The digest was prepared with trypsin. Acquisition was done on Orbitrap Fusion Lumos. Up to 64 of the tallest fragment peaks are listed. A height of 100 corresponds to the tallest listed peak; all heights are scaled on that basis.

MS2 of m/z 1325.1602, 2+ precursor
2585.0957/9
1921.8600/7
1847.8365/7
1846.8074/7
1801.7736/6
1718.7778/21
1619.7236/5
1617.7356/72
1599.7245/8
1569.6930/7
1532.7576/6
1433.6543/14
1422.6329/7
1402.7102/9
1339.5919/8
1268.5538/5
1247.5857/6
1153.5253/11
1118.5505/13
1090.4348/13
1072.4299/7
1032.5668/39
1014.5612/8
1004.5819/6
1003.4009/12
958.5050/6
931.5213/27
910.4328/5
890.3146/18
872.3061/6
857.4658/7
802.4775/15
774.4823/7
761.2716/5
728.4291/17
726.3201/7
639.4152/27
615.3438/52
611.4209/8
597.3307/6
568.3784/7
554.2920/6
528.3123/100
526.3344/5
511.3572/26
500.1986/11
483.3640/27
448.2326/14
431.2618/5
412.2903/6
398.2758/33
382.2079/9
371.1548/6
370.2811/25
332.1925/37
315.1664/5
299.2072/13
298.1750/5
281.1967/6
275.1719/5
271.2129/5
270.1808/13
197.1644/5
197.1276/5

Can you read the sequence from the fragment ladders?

Precursor m/z 1325.1602, charge 2+, neutral mass 2648.306 Da.

From a start of water plus a proton (19.018), the y ions read from the C-terminal end:
y2 275.1719: +256.1541 = a mass that would fit K + Q
y3 332.1925: +57.0206 = G
y4 431.2618: +99.0693 = V
y5 528.3123: +97.0505 = P
y6 615.3438: +87.0315 = S
y7 728.4291: +113.0853 = L/I
y8 857.4658: +129.0367 = E
y9 958.5050: +101.0392 = T
y10 1118.5505: +160.0455 = C(+57.02)
y11 1247.5857: +129.0352 = E
y(n) 1433.6543: +186.0686 = a mass that would fit W, or A + D, or E + G
y(n) 1617.7356: +184.0813 = a mass that would fit P + S
y(n) 1718.7778: +101.0422 = T
y(n) 1847.8365: +129.0587 = E
Spacing between the final y ion and MH+: 801.48 = a gap (residues unknown)

In the b series, reading runs from the N-terminus and begins at a proton (1.007):
b(n) 299.2072: +298.1999 = a gap (residues unknown)
b(n) 398.2758: +99.0686 = V
b(n) 511.3572: +113.0814 = L/I
b(n) 568.3784: +57.0212 = G
b(n) 639.4152: +71.0368 = A
b(n) 802.4775: +163.0623 = Y
b(n) 931.5213: +129.0438 = E
b(n) 1032.5668: +101.0455 = T
b(n) 1402.7102: +370.1434 = a gap (residues unknown)
b(n) 1921.8600: +519.1498 = a gap (residues unknown)

Partial sequence: <gap 298.1999>VLGAYET<gap 184.0813><gap 186.0686>EC[+57.0215]TELSPVG<gap 256.1541>. I and L are not distinguished.

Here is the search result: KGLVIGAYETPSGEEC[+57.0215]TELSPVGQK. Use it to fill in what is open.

KGL accounts for the 298.1999 gap (calc. 298.200).
PS accounts for the 184.0813 gap (calc. 184.085).
GE accounts for the 186.0686 gap (calc. 186.064).
QK accounts for the 256.1541 gap (calc. 256.154).
Peptide mass: 2648.300 Da (calculated).

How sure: very high
What each peak is: 275.1719 y2 | 332.1925 y3 | 431.2618 y4 | 528.3123 y5 | 615.3438 y6 | 728.4291 y7 | 857.4658 y8 | 958.5050 y9 | 1118.5505 y10 | 1247.5857 y11 | 1433.6543 y13 | 1617.7356 y15 | 1718.7778 y16 | 1847.8365 y17 | 299.2072 b3 | 398.2758 b4 | 511.3572 b5 | 568.3784 b6 | 639.4152 b7 | 802.4775 b8 | 931.5213 b9 | 1032.5668 b10 | 1402.7102 b14 | 1921.8600 b18 | 315.1664 y3-17 | 597.3307 y6-18 | 1599.7245 y15-18 | 281.1967 b3-18 | 1014.5612 b10-18 | 271.2129 a3 | 370.2811 a4 | 483.3640 a5 | 611.4209 a7 | 774.4823 a8 | 197.1276 internal-PV | 270.1808 internal-GLV | 298.1750 internal-LSP | 371.1548 internal-PSGE | 382.2079 internal-PVGQ | 500.1986 internal-PSGEE